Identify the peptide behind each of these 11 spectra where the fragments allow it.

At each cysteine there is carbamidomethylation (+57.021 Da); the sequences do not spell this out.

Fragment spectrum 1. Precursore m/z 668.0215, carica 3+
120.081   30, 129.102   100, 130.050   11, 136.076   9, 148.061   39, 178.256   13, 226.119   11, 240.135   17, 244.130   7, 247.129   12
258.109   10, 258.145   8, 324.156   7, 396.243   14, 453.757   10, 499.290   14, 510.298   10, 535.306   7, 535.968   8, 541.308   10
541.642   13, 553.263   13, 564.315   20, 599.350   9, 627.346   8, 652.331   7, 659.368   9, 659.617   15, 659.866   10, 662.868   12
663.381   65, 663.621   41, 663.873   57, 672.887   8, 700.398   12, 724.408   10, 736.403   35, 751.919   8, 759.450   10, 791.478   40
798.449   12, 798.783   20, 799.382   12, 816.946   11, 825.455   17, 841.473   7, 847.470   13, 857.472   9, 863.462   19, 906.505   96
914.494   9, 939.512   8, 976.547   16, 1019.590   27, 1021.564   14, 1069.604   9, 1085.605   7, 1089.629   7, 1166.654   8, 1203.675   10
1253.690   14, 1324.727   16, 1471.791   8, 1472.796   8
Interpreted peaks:
* 148.061 = y1 +E
* 247.129 = y2 +V
* 799.382 = y7
* 914.494 = y16^2
* 700.398 = b7
* 863.462 = b8 +Y
* 976.547 = b9 +I
* 1089.629 = b10 +L
* 1203.675 = b11 +N
* 130.050 = y1-18
* 136.076 = immonium Y
Top candidate: SSGNKLLYILNPPETQVE
Conf.: 90%
Runners-up: none
Mods: none | Calculated mass: 2001.0419 Da | Error: +0.4 ppm | Residues whose order the peaks leave open: G3-L7, P12-Q16

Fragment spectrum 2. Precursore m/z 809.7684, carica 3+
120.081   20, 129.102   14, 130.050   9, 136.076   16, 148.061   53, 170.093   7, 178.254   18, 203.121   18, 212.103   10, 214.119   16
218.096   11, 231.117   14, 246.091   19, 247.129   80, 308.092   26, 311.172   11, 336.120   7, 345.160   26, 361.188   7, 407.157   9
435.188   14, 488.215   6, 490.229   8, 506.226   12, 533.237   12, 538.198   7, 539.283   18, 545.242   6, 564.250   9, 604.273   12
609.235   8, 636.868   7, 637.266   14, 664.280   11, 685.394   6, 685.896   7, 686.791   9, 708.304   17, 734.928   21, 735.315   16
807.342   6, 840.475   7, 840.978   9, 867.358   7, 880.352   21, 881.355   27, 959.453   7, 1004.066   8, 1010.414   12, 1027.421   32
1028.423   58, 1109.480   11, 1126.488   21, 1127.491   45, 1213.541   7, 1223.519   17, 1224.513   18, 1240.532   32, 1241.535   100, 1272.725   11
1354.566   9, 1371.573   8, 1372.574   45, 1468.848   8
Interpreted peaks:
* 148.061 = y1 +E
* 308.092 = y2 +C
* 959.453 = y8
* 1272.725 = b12
* 636.868 = b12^2
* 685.394 = b13^2 +P
* 1468.848 = b14 +V
* 734.928 = b14^2
* 840.475 = b16^2 +PN
* 1004.066 = b19^2 +VLD
* 130.050 = y1-18
* 120.081 = immonium F
* 685.896 = b13^2 13C
* 840.978 = b16^2 13C
Top candidate: FRIMKALANAGVPVPNVLDLCE
Conf.: 90%
Runners-up: none
Mods: only the fixed ones | Calculated mass: 2426.2814 Da | Error: +0.8 ppm | Residues whose order the peaks leave open: F1-V12, P15-N16, V17-D19

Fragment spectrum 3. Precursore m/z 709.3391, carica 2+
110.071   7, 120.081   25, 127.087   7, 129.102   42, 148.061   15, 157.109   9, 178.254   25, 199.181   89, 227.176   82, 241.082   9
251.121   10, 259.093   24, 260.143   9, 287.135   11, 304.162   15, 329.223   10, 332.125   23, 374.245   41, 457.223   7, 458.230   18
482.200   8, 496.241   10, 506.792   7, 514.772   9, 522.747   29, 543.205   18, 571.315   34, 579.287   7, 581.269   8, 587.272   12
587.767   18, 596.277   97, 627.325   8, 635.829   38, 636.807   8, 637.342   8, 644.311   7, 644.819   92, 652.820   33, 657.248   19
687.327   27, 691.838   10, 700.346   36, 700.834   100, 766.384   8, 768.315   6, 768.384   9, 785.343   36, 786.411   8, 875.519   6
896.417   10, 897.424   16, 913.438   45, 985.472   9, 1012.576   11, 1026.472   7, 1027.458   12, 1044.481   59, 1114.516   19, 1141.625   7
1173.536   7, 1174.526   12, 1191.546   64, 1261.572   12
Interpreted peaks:
* 148.061 = y1 +E
* 304.162 = y2 +R
* 1261.572 = y11
* 985.472 = b9
* 1114.516 = b10 +E
* 287.135 = y2-17
* 120.081 = immonium F
Top candidate: RGYSFTTTAERE
Conf.: 90%
Runners-up: none
Mods: none | Calculated mass: 1416.6634 Da | Error: +0.2 ppm | Residues whose order the peaks leave open: G2-A9

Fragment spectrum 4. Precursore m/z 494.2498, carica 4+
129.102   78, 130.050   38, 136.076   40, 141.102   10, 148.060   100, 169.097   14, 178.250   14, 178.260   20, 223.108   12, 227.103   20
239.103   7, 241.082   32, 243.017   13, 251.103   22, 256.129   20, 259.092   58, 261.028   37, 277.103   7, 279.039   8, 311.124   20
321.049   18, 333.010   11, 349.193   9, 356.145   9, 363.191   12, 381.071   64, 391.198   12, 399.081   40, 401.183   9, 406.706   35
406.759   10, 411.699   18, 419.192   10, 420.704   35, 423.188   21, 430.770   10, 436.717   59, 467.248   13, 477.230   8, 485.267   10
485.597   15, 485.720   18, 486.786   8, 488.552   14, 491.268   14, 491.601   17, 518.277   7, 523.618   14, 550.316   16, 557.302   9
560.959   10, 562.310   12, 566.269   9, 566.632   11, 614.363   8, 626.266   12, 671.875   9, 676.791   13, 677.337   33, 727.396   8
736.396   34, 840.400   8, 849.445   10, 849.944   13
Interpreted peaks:
* 148.060 = y1 +E
* 277.103 = y2 +E
* 129.102 = b2^2 +KK
* 550.316 = b12^2
* 614.363 = b13^2 +K
* 671.875 = b14^2 +D
* 736.396 = b15^2 +E
* 491.268 = b15^3
* 523.618 = b16^3 +P
* 849.445 = b17^2 +E
* 566.632 = b17^3
* 130.050 = y1-18
* 259.092 = y2-18
* 727.396 = b15-18^2
* 356.145 = int. EPE
* 491.601 = b15^3 13C
* 849.944 = b17^2 13C
Top candidate: KKGKGSLGSQGAKDEPEEE
Conf.: 90%
Runners-up: none
Mods: none | Calculated mass: 1972.9702 Da | Error: -0.0 ppm | Residues whose order the peaks leave open: G3-A12

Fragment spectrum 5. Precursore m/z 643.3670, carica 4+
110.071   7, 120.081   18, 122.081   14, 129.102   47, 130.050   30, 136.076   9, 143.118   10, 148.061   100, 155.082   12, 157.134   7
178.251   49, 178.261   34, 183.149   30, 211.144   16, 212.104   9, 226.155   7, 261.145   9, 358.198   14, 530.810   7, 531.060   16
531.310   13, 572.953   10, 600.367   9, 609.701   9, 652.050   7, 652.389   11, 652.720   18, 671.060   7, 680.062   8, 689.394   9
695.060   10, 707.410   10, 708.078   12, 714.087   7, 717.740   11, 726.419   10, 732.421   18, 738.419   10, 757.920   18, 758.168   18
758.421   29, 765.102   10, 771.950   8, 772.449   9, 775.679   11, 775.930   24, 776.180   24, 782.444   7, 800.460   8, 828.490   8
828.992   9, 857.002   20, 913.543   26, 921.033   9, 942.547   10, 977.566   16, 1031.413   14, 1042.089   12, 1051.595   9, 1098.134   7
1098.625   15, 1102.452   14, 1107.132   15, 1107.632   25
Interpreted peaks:
* 148.061 = y1 +E
* 261.145 = y2 +L
* 358.198 = y3 +P
* 211.144 = b2 +IP
* 782.444 = b7
* 771.950 = b13^2
* 828.490 = b14^2 +L
* 857.002 = b15^2 +G
* 913.543 = b16^2 +I
* 977.566 = b17^2 +Q
* 652.050 = b17^3
* 1107.132 = b20^2 +TTG
* 738.419 = b20^3
* 130.050 = y1-18
* 1098.134 = b20-18^2
* 1098.625 = b20-17^2
* 183.149 = a2
* 136.076 = immonium Y
* 652.389 = b17^3 13C
* 652.720 = b17^3 13C2
* 772.449 = b13^2 13C
* 828.992 = b14^2 13C
* 1107.632 = b20^2 13C
Top candidate: IPKDSLQKYLKDLLGIQTTGPLE
Conf.: 90%
Runners-up: none
Mods: none | Calculated mass: 2569.4367 Da | Error: +0.9 ppm | Residues whose order the peaks leave open: I1-P2, K3-Q7, K8-L13, T18-G20

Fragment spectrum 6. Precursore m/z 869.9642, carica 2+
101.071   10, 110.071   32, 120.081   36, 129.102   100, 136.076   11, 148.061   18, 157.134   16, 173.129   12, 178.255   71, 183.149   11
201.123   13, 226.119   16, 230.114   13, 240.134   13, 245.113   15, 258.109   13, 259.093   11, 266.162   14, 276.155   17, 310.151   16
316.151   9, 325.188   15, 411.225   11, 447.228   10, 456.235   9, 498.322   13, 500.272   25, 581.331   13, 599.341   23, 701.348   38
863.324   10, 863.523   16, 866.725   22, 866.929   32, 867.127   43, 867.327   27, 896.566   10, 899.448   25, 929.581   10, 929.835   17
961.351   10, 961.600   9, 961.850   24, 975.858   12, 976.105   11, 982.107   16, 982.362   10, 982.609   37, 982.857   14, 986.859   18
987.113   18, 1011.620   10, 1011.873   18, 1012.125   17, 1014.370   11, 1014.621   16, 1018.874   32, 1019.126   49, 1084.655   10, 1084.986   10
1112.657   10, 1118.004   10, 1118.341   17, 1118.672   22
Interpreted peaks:
* 148.061 = y1 +E
* 701.348 = y6
* 899.448 = y8 +PT
* 316.151 = b3 +DLS
* 500.272 = b5 +LA
* 599.341 = b6 +V
* 258.109 = y2-18
* 259.093 = y2-17
* 411.225 = b4-18
* 581.331 = b6-18
* 201.123 = a2
* 101.071 = immonium Q
Top candidate: DLSLAVLQPTPQVTQE
Conf.: 90%
Runners-up: none
Mods: none | Calculated mass: 1737.9149 Da | Error: -0.6 ppm | Residues whose order the peaks leave open: D1-S3, L4-A5, L7-Q8, P9-T10, P11-Q15

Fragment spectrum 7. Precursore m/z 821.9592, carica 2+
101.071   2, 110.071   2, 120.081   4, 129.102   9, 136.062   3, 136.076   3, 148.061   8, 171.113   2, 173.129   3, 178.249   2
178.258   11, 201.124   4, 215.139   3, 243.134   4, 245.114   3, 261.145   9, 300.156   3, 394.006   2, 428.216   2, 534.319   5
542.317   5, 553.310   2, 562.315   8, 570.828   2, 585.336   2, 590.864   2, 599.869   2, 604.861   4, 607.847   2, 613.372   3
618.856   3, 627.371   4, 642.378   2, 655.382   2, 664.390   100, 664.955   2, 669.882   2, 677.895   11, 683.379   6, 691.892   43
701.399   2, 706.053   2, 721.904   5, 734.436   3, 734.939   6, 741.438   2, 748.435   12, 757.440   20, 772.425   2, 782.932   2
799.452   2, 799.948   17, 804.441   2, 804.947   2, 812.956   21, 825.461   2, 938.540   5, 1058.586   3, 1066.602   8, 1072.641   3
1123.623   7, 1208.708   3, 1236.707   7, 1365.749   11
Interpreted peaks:
* 148.061 = y1 +E
* 261.145 = y2 +I
* 1058.586 = y9
* 607.847 = y10^2 +R
* 664.390 = y11^2 +L
* 721.904 = y12^2 +D
* 772.425 = y13^2 +T
* 201.124 = b2 +VT
* 585.336 = b5 +DLR
* 741.438 = b6 +R
* 542.317 = b9^2 +TLQ
* 570.828 = b10^2 +G
* 627.371 = b11^2 +L
* 691.892 = b12^2 +E
* 748.435 = b13^2 +I
* 243.134 = y2-18
* 655.382 = y11-18^2
* 825.461 = b7-17
* 938.540 = b8-17
* 1066.602 = b9-17
* 1123.623 = b10-17
* 562.315 = b10-17^2
* 1236.707 = b11-17
* 618.856 = b11-17^2
* 1365.749 = b12-17
* 683.379 = b12-17^2
* 173.129 = a2
* 812.956 = precursor-18^2
* 171.113 = int. GL
* 215.139 = int. TL
* 300.156 = int. GLE
* 428.216 = int. QGLE
* 101.071 = immonium Q
Top candidate: VTDLRRTLQGLEIE
Conf.: 99%
Runners-up: none
Mods: none | Calculated mass: 1641.9050 Da | Error: -0.7 ppm | Residues whose order the peaks leave open: T7-Q9

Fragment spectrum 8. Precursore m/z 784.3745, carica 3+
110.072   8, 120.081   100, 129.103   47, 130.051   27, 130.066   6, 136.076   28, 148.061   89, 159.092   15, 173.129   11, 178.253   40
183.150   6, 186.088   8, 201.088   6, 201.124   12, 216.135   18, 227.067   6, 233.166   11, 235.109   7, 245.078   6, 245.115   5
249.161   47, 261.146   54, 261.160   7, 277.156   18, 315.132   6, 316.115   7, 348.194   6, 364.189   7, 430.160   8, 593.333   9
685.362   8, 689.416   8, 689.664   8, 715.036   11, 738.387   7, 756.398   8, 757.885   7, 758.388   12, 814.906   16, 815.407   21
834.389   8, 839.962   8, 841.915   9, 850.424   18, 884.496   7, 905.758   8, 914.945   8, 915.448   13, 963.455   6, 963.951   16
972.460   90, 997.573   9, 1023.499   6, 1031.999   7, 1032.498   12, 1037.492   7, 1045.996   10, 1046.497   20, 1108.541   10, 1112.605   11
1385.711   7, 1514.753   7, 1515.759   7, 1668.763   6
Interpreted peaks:
* 148.061 = y1 +E
* 261.146 = y2 +L
* 277.156 = b2 +YI
* 364.189 = b3 +S
* 593.333 = b5 +KT
* 756.398 = b6 +Y
* 884.496 = b7 +K
* 997.573 = b8 +I
* 1112.605 = b9 +D
* 1385.711 = b11 +SW
* 1514.753 = b12 +E
* 757.885 = b12^2
* 814.906 = b13^2 +N
* 850.424 = b14^2 +A
* 914.945 = b15^2 +E
* 972.460 = b16^2 +D
* 1045.996 = b17^2 +F
* 130.051 = y1-18
* 738.387 = b6-18
* 841.915 = b14-17^2
* 963.455 = b16-18^2
* 963.951 = b16-17^2
* 249.161 = a2
* 173.129 = int. IS-28
* 186.088 = int. NA
* 201.088 = int. AE
* 201.124 = int. IS
* 216.135 = int. SK
* 227.067 = int. ED-18
* 233.166 = int. FL-28
* 245.078 = int. ED
* 261.160 = int. FL
* 315.132 = int. ENA
* 316.115 = int. AED
* 430.160 = int. NAED
* 120.081 = immonium F
* 136.076 = immonium Y
* 159.092 = immonium W
* 758.388 = b12^2 13C
* 815.407 = b13^2 13C
* 915.448 = b15^2 13C
* 1046.497 = b17^2 13C
* 1515.759 = b12 13C
Top candidate: YISKTYKIDSWENAEDFLE
Conf.: 99%
Runners-up: none
Mods: none | Calculated mass: 2350.1005 Da | Error: +0.5 ppm | Residues whose order the peaks leave open: Y1-I2, K4-T5, S10-W11

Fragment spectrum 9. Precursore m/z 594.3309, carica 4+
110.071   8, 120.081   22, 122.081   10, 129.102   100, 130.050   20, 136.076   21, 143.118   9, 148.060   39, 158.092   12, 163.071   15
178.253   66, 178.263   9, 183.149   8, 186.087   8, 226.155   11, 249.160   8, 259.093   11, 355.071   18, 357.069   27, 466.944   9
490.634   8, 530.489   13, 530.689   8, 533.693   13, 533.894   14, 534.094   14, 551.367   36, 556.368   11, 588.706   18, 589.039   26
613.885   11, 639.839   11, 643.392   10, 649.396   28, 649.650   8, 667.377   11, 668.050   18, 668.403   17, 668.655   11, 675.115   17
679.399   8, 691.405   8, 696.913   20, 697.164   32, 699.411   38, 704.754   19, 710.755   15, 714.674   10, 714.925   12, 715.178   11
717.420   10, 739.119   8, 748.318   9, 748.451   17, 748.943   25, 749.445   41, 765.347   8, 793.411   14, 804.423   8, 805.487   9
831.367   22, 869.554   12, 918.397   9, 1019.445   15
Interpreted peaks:
* 148.060 = y1 +E
* 765.347 = y6
* 158.092 = b3^2 +ASR
* 643.392 = b6 +LKS
* 869.554 = b8 +IL
* 699.411 = b13^2
* 748.943 = b14^2 +V
* 805.487 = b15^2 +L
* 667.377 = b18^3 +M[+15.9949]KD
* 130.050 = y1-18
* 259.093 = y2-17
* 748.318 = y6-17
* 749.445 = b14^2 13C
Top candidate: ASRLKSILKLDGDVLM[+15.9949]KDVQE
Conf.: 90%
Runners-up: none
Mods: oxidation on M16 | Calculated mass: 2373.2937 Da | Error: +0.3 ppm | Residues whose order the peaks leave open: A1-R3, L4-S6, K9-D13, M16-D18, V19-Q20

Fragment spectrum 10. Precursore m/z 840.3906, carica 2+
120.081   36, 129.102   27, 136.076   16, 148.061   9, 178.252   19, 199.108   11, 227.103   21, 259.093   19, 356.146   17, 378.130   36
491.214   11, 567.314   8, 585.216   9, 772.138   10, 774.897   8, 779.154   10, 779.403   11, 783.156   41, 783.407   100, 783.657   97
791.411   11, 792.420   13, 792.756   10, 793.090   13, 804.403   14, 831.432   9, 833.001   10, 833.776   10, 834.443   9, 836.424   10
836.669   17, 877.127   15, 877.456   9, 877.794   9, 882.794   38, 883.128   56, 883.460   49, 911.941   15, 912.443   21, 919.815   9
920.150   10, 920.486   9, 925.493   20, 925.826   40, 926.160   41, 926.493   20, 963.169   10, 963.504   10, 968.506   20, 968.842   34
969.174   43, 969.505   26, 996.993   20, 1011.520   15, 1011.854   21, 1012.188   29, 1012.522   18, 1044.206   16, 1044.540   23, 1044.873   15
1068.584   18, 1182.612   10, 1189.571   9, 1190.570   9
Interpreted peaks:
* 148.061 = y1 +E
* 1189.571 = y11
* 378.130 = b3 +DDF
* 491.214 = b4 +I
* 259.093 = y2-18
* 120.081 = immonium F
* 1190.570 = y11 13C
Top candidate: DDFILQANKATGEEE
Conf.: 60%
Runners-up: none

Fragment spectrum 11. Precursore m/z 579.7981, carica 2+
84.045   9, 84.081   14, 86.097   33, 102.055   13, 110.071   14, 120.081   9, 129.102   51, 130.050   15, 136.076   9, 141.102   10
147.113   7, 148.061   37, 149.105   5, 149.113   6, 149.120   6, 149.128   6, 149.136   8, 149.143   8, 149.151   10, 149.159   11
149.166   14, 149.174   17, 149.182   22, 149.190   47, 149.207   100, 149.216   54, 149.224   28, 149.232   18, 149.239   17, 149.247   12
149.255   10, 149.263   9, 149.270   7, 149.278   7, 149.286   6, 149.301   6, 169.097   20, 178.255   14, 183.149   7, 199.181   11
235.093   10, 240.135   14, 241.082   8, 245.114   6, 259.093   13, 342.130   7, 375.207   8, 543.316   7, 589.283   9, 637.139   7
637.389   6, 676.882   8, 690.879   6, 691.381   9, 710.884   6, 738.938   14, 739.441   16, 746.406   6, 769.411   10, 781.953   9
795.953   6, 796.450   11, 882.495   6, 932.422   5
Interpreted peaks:
* 148.061 = y1 +E
* 543.316 = b5
* 769.411 = b7 +PE
* 882.495 = b8 +L
* 130.050 = y1-18
* 259.093 = y2-18
* 84.045 = immonium E-18
* 84.081 = immonium K-17
* 86.097 = immonium L/I
* 102.055 = immonium E
Top candidate: KVSLDPELEE
Conf.: 90%
Runners-up: none
Mods: none | Calculated mass: 1157.5816 Da | Error: +0.1 ppm | Residues whose order the peaks leave open: K1-D5, P6-E7

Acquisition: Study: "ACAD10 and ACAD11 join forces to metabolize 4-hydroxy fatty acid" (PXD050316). The sample was sourced from Homo sapiens. HA/SBP-tagged ACAD10 affinity-purified from HepG2 lysate with anti-HA or streptavidin beads; S-Trap digestion with trypsin/LysC; nano-LC reversed-phase C18 gradient; Orbitrap Fusion Lumos DDA with HCD, Orbitrap MS1/MS2; Proteome Discoverer Sequest search. Conditions of this sample: material: cell lysate affinity pull-down; extract: anti-HA pull-down. Note that the data were acquired on Orbitrap Fusion Lumos with HCD fragmentation.